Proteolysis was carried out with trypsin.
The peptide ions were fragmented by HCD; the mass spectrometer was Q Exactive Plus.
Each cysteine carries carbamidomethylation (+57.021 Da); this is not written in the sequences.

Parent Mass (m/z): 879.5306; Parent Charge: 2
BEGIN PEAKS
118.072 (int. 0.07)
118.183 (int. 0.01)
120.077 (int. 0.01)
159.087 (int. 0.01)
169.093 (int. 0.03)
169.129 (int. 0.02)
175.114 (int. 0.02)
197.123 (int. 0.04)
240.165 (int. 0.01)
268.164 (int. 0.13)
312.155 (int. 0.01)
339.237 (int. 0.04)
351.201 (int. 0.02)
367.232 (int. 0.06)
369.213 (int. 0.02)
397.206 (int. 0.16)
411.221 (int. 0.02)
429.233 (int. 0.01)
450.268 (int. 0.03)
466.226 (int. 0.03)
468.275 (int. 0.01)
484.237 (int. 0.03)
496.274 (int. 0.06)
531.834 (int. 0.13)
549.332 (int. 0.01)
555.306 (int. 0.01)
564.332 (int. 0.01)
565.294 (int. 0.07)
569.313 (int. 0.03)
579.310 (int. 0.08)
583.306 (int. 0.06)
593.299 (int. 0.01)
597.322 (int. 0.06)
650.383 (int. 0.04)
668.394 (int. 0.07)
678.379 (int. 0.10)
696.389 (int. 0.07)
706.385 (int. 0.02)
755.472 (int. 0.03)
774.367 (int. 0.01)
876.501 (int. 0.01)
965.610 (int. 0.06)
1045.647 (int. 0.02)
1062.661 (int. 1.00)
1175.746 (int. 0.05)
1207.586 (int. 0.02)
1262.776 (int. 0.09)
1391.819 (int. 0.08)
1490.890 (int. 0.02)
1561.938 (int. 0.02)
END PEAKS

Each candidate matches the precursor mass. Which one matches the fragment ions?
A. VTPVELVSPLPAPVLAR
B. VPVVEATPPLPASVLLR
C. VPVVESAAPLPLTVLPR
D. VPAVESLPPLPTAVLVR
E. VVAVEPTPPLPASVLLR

Best fit: D
Per candidate, the matched b and y ions number 0 for A, 6 for B, 1 for C, 13 for D and 5 for E.

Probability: 0.99
Marked peaks: y_10 at 1062.661 | int. PAVE at 397.206 | b_3 at 268.164 | y_10^2 at 531.834 | b_7-18 at 678.379 | y_12 at 1262.776 | y_13 at 1391.819 | a_7 at 668.394 | b_7 at 696.389 | b_6-18 at 565.294 | int. PAVESL at 597.322 | y_9 at 965.610 | b_5 at 496.274 | b_4 at 367.232 | b_6 at 583.306 | y_11 at 1175.746 | a_4 at 339.237 | y_7 at 755.472 | int. PAVES at 484.237 | y_14 at 1490.890 | int. PTAV at 369.213 | int. VESL at 429.233